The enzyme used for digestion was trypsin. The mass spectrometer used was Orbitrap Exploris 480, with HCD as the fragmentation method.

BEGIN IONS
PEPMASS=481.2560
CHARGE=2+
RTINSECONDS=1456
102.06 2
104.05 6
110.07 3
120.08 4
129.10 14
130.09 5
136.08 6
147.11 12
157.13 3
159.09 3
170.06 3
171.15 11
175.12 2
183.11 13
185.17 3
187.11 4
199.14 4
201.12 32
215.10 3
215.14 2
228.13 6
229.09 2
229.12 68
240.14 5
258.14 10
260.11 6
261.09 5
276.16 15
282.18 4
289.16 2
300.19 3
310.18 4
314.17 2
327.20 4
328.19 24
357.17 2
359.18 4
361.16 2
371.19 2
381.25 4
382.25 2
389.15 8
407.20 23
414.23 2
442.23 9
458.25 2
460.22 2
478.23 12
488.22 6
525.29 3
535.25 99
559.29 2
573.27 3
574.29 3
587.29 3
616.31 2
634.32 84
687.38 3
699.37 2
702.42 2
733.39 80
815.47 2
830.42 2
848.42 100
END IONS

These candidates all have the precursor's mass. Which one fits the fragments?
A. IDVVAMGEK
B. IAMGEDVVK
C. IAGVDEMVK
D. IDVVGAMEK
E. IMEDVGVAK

Answer: D (IDVVGAMEK). Matched b and y ions per candidate: 8 for A, 2 for B, 2 for C, 10 for D and 2 for E.

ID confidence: high
Ions assigned: 102.06 (E immonium), 104.05 (M immonium), 129.10 (y1-18), 130.09 (y1-17), 147.11 (y1), 171.15 (int(VV-28)), 187.11 (int(DV-28)), 199.14 (int(VV)), 201.12 (a2), 215.10 (int(DV)), 228.13 (int(VGA)), 229.12 (b2), 258.14 (y2-18), 260.11 (int(GAM)), 261.09 (int(ME)), 276.16 (y2), 300.19 (a3), 310.18 (b3-18), 314.17 (int(DVV)), 327.20 (int(VVGA)), 328.19 (b3), 359.18 (int(VGAM)), 389.15 (int(GAME)), 407.20 (y3), 460.22 (y4-18), 478.23 (y4), 535.25 (y5), 616.31 (y6-18), 634.32 (y6), 733.39 (y7), 848.42 (y8)